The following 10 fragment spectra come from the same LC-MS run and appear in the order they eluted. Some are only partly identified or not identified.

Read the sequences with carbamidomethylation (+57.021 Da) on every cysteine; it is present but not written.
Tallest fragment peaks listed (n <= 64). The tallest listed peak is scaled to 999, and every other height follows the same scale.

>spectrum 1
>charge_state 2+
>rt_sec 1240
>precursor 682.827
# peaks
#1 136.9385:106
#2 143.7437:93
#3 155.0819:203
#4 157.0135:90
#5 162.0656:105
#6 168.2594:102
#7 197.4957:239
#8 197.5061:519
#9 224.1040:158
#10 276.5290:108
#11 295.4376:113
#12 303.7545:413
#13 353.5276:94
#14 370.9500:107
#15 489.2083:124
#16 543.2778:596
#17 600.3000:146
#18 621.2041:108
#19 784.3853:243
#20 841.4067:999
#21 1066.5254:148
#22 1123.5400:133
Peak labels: y5+ (543.2778) | y6+ +G (600.3000) | y8+ +PS (784.3853) | y9+ +G (841.4067) | y11+ +PQ (1066.5254) | y12+ +G (1123.5400) | b2+ +GP (155.0819) | b3-H2O+ (224.1040)
Matches:
1. GPSGPQGPSGP(ox)P(ox)GP(ox)K: 75%
2. anything else: 25%

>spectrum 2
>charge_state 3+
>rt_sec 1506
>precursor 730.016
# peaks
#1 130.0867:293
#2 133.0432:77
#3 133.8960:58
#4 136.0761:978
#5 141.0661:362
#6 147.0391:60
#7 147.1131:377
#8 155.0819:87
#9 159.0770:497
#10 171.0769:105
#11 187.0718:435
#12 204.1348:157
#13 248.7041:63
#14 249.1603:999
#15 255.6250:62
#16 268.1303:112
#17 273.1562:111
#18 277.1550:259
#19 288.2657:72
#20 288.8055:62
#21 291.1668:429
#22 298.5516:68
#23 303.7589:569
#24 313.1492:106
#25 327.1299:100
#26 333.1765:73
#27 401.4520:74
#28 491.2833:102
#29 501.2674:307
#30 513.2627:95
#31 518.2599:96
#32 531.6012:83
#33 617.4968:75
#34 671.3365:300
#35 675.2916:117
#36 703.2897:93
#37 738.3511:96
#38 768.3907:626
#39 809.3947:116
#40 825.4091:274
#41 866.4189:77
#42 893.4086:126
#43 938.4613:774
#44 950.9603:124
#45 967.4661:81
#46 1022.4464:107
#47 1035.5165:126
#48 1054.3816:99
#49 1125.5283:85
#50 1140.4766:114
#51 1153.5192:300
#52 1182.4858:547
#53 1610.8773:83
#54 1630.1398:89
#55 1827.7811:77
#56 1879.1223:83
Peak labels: y1+ +K (147.1131) | y3+ +GE (333.1765) | y5+ +PA (501.2674) | y7+ +P(ox)G (671.3365) | y8+ +P (768.3907) | y9+ +G (825.4091) | y10+ +P(ox) (938.4613) | y11+ +P (1035.5165) | y11++ (518.2599) | y21++ (950.9603) | b2+ +GE (187.0718) | b13+ (1153.5192) | y1-NH3+ (130.0867) | b4-H2O+ (327.1299) | a2+ (159.0770) | a13+ (1125.5283) | int GPP(ox) (268.1303)
Matches:
1. GETGPAGRP(ox)GEAGPP(ox)GPP(ox)GPAGEK: 35%
2. anything else: 65%

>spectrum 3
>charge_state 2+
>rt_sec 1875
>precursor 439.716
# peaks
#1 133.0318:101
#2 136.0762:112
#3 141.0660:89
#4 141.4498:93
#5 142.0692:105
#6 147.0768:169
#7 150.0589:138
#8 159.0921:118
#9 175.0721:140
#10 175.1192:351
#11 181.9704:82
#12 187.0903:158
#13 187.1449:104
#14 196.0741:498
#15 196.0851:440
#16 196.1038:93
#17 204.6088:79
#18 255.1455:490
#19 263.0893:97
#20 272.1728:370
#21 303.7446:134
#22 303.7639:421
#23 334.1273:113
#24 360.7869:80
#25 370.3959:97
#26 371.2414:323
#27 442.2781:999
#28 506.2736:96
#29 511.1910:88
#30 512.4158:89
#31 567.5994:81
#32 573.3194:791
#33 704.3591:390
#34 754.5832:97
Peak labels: y1+ +R (175.1192) | y2+ +P (272.1728) | y3+ +V (371.2414) | y4+ +A (442.2781) | y5+ +M (573.3194) | y6+ +M (704.3591) | b2+ +SS (175.0721) | y2-NH3+ (255.1455) | a2+ (147.0768) | int MM (263.0893) | int MMA (334.1273)
Matches:
1. SSMMAVPR: 99%
Explained intensity: 55%
Backbone bonds with an ion: 6 of 7
Source protein: Immunoglobulin heavy constant mu (IGHM, H9GZQ9)

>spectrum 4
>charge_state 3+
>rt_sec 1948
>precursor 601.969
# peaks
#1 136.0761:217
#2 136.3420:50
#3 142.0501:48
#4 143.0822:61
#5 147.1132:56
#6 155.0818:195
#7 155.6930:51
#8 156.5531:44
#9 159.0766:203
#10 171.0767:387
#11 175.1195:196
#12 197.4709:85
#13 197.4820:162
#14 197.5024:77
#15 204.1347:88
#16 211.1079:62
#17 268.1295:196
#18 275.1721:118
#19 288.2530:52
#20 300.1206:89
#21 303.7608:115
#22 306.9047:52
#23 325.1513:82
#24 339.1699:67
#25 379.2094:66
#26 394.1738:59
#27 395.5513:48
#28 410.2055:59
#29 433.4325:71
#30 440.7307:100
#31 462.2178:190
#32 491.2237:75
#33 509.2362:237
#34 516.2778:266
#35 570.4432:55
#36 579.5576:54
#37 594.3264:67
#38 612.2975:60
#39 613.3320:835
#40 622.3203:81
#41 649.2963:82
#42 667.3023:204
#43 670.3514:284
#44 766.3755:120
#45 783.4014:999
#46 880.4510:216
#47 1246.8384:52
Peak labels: y1+ +K (147.1132) | y2+ +G (204.1347) | y3+ +A (275.1721) | y6+ +P(ox)GA (516.2778) | y7+ +P (613.3320) | y8+ +G (670.3514) | y9+ +P(ox) (783.4014) | y10+ +P (880.4510) | y10++ (440.7307) | b2+ +TG (159.0766) | b8+ (667.3023) | y9-NH3+ (766.3755) | b8-H2O+ (649.2963) | int AA (143.0822) | int GP (155.0818) | int P(ox)G (171.0767) | int PP(ox) (211.1079) | int GPP(ox) (268.1295) | int GPP(ox)G (325.1513) | int PP(ox)GA (339.1699) | int PP(ox)GAA (410.2055) | int PP(ox)GPSG (509.2362)
Matches:
1. TGPP(ox)GPSGISGPP(ox)GPP(ox)GAAGK: 50%
2. TGPPGP(ox)SGISGPP(ox)GPP(ox)GAAGK: 20%
3. anything else: 30%

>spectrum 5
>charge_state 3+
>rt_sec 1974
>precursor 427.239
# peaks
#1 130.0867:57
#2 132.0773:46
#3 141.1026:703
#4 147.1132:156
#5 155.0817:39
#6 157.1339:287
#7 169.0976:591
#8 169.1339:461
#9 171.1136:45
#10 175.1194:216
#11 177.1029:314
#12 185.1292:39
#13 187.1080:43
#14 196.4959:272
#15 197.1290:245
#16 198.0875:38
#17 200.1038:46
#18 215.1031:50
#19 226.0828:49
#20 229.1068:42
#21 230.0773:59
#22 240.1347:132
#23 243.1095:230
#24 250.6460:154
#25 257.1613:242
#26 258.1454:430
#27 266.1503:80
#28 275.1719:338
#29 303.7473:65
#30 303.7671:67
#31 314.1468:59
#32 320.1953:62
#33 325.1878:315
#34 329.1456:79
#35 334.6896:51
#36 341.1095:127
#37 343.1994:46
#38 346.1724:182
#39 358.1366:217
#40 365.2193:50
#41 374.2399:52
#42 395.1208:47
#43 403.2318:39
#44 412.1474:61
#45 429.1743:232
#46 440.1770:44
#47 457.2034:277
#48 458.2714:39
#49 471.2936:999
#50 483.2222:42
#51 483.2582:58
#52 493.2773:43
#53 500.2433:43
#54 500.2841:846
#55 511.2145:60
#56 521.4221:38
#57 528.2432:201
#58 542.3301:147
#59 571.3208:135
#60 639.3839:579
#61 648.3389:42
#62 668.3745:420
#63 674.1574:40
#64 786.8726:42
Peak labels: y1+ +K (147.1132) | y2+ +Q (275.1719) | y3+ +V (374.2399) | y4+ +P (471.2936) | y5+ +A (542.3301) | y6+ +P (639.3839) | y6++ (320.1953) | b2+ +VN(deam) (215.1031) | b3+ +N (329.1456) | b4+ +Q (457.2034) | b5+ +A (528.2432) | y1-NH3+ (130.0867) | y2-H2O+ (257.1613) | y2-NH3+ (258.1454) | b4-NH3+ (440.1770) | b5-NH3+ (511.2145) | a2+ (187.1080) | a5+ (500.2433) | int PAP (266.1503) | int NQA (314.1468) | int PVQ (325.1878) | int N(deam)NQ (358.1366) | int PAPV (365.2193) | int N(deam)NQA (429.1743) | int PAPVQ (493.2773)
Matches:
1. VN(deam)NQALPAPVQK: 95%
Explained intensity: 43%
Backbone bonds with an ion: 10 of 11

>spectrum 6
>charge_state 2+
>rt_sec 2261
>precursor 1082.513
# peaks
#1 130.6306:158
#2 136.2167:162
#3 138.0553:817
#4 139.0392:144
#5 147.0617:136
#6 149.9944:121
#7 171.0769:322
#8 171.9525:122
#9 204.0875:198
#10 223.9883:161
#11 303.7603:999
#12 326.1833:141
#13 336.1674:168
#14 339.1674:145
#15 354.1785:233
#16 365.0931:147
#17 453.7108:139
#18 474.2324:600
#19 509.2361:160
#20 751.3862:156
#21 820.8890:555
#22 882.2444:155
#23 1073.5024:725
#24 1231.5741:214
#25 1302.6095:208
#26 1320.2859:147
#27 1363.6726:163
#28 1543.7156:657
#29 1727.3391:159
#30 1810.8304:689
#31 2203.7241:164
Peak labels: y4+ (474.2324) | y10+ (1073.5024) | y12+ +GT (1231.5741) | y13+ +A (1302.6095) | y16+ +P(ox)GA (1543.7156) | y17++ +P (820.8890) | y19+ +P(ox)G (1810.8304) | b5+ (354.1785) | b5-H2O+ (336.1674) | a5+ (326.1833) | int P(ox)G (171.0769) | int AP(ox)GP (339.1674) | int P(ox)GPP(ox)GA (509.2361)
Matches:
1. GPAGAP(ox)GPP(ox)GAAGTP(ox)GLQGMP(ox)GER: 35%
2. GPAGAP(ox)GPP(ox)GAAGTPGLQGM(ox)P(ox)GER: 5%
3. anything else: 60%

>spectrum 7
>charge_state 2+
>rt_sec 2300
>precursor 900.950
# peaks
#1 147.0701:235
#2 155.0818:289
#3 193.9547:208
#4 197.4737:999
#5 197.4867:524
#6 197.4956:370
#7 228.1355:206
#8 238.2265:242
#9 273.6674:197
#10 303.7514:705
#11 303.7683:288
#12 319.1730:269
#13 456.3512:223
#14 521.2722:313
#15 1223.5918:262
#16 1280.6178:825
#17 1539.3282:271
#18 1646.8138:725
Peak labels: y3+ +SGR (319.1730) | y13+ (1223.5918) | y14+ +G (1280.6178) | y18+ (1646.8138) | b2+ +GP (155.0818) | b6+ (521.2722)
Matches:
1. GPP(ox)GPVGPP(ox)GLAGPP(ox)GESGR: 30%
2. anything else: 70%

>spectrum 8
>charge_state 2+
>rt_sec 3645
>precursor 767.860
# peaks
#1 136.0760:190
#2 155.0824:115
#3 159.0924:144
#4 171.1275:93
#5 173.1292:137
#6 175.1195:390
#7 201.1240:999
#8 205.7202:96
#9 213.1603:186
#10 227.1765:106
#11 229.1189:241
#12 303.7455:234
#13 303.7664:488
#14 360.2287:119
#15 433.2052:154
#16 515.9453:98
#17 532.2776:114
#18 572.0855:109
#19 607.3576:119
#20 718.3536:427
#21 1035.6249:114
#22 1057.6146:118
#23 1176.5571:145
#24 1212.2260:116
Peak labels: y1+ +R (175.1195) | y3+ +EE (433.2052) | y4+ +V (532.2776) | y5+ +W (718.3536) | y9+ (1176.5571) | b2+ +DI (229.1189) | a2+ (201.1240) | imm W (159.0924)
Matches:
1. DIEDETLWVEER at M+1: 99%
Explained intensity: 52%
Backbone bonds with an ion: 6 of 11
Source protein: Spectrin beta chain (SPTB, A0A3Q2HTV6)

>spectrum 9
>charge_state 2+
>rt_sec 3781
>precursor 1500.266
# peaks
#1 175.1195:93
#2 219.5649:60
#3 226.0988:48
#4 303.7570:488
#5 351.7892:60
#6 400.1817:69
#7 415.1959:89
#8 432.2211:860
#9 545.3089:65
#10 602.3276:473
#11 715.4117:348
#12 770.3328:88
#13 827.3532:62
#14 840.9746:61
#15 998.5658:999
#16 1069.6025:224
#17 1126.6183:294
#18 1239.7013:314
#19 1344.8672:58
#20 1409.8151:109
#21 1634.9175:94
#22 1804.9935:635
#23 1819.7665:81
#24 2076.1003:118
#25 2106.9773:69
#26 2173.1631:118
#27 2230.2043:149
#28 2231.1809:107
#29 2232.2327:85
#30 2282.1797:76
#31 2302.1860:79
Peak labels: y1+ +R (175.1195) | y4+ +P(ox)GS (432.2211) | y5+ +L (545.3089) | y6+ +G (602.3276) | y7+ +L (715.4117) | y10+ +P(ox)GI (998.5658) | y11+ +A (1069.6025) | y12+ +G (1126.6183) | y13+ +L (1239.7013) | y15+ +GL (1409.8151) | y17+ +PQ (1634.9175) | y19+ +P(ox)G (1804.9935) | y22+ +P(ox)GT (2076.1003) | y23+ +P (2173.1631) | y24+ +G (2230.2043) | b9+ (770.3328) | b10+ +G (827.3532) | y4-NH3+ (415.1959) | int P(ox)GTAG (400.1817)
Matches:
1. GPSGEP(ox)GTAGPP(ox)GTP(ox)GPQGLLGAP(ox)GILGLP(ox)GSR: 35%
2. anything else: 65%

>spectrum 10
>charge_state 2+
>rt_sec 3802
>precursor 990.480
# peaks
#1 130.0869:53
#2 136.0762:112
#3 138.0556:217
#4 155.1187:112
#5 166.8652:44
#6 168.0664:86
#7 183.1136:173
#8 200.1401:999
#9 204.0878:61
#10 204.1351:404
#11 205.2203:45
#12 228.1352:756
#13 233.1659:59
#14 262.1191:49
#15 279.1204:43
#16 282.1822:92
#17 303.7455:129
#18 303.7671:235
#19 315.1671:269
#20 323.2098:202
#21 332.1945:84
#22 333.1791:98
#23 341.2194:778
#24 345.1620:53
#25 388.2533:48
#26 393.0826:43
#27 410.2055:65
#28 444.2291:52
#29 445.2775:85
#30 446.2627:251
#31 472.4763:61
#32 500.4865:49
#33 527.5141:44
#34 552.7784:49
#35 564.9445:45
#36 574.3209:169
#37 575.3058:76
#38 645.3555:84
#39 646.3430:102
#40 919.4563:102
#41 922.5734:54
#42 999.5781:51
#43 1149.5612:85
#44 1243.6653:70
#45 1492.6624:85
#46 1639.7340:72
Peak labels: y2+ +GK (204.1351) | y3+ +Q(deam) (333.1791) | y4+ +L (446.2627) | y5+ +E (575.3058) | y6+ +A (646.3430) | y8+ +CL (919.4563) | y13+ (1492.6624) | y14+ +F (1639.7340) | b2+ +NL (228.1352) | b3+ +L (341.2194) | y1-NH3+ (130.0869) | y3-H2O+ (315.1671) | b3-H2O+ (323.2098) | a2+ (200.1401) | int FN (262.1191) | int CLA (345.1620)
Matches:
1. NLLFNDNTECLAELQ(deam)GK: 90%
Explained intensity: 63%
Backbone bonds with an ion: 9 of 16
Source protein: Lactotransferrin (LTF, O77811)

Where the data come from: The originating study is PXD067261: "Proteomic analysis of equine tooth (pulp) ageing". Sample organism: Equus caballus. Label-free proteomics of horse cheek tooth dental pulp to characterise protein changes with ageing and dental disease. Teeth came from mature adult, old healthy and diseased (apical infection) horses, with old healthy teeth as age-matched controls for disease. Experimental condition: material: dental pulp of cheek tooth; extract: guanidine hydrochloride extract. The peptides result from digestion with trypsin. Instrument = Q Exactive HF.